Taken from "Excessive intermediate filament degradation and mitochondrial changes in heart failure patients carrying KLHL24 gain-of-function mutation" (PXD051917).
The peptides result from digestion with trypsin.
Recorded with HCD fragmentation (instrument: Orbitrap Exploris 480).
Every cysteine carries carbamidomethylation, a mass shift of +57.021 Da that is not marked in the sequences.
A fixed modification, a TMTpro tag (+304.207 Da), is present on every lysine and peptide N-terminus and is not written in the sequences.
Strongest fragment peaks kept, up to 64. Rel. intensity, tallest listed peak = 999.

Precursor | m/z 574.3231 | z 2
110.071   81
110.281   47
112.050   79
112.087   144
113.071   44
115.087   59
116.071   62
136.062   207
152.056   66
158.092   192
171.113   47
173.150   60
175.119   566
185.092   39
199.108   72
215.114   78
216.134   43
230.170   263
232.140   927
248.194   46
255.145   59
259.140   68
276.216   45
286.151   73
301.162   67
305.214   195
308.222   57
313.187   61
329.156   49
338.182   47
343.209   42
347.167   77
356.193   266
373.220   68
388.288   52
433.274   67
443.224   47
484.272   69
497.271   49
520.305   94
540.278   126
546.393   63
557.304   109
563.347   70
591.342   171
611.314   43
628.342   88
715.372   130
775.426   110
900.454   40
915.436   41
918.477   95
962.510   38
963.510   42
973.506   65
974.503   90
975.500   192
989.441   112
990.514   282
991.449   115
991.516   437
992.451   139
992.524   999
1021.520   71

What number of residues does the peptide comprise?
8 residues long.

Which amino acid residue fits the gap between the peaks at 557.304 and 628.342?
The observed gap, 71.038, agrees with the residue mass of alanine (A), 71.037.

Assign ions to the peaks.
112.09 (R-NH3 immonium); 158.09 (y1-NH3); 175.12 (y1); 259.14 (y2-NH3); 305.21 (intact tag); 356.19 (y3-NH3); 373.22 (y3); 433.27 (b1); 443.22 (y4-NH3); 520.31 (b2); 540.28 (y5-NH3); 557.30 (y5); 563.35 (a3); 591.34 (b3); 611.31 (y6-NH3); 628.34 (y6); 715.37 (y7); 775.43 (b5)

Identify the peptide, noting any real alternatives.
QSAPSPTR
Posterior probability: 99%
Lower-ranked matches: none

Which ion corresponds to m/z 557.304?
Identity of m/z 557.304: y5 - the last 5 residues (PSPTR), charge 1+.

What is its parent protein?
Rap guanine nucleotide exchange factor 1 (RAPGEF1, Q13905), residues 292 to 299.

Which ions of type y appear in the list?
y1, y3, y5, y6 and y7.